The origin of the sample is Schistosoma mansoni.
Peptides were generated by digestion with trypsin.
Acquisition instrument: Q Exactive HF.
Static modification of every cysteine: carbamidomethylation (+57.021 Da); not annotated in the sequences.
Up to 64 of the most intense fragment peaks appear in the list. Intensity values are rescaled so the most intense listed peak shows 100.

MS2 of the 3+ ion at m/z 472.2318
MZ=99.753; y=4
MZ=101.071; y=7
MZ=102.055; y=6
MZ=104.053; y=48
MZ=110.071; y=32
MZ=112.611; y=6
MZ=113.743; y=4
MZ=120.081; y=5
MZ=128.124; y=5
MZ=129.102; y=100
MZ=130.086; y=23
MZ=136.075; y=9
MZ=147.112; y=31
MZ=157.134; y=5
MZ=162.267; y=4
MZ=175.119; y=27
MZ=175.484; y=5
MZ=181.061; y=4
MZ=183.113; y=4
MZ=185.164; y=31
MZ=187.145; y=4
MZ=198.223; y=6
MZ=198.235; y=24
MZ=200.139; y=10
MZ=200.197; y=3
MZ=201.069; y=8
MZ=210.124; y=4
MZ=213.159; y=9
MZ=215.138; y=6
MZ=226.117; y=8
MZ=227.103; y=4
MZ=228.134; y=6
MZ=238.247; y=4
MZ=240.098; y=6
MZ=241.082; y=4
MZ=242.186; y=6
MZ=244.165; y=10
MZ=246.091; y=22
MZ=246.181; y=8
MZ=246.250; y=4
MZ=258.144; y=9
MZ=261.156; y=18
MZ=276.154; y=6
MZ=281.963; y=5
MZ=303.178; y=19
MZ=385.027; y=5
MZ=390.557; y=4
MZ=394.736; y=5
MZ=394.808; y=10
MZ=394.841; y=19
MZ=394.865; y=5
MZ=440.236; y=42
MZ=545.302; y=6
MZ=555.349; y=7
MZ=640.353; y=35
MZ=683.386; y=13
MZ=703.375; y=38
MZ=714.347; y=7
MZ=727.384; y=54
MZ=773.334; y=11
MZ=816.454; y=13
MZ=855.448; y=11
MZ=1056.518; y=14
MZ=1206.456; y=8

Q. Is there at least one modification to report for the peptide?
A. None.

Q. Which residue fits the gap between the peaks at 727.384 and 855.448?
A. Observed difference: 128.064. Matching residue: glutamine (Q). Residue mass: 128.059.

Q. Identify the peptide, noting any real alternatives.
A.
* MNLSNQSSIHQR, 99%

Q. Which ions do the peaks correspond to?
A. y1 (175.119), y2 (303.178), y3 (440.236), y5 (640.353), y6 (727.384), y7 (855.448), y9 (1056.518), b2 (246.091), imm. Q (101.071), imm. M (104.053), imm. H (110.071)

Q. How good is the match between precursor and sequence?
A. Expected m/z 472.2334; deviation -3.3 ppm.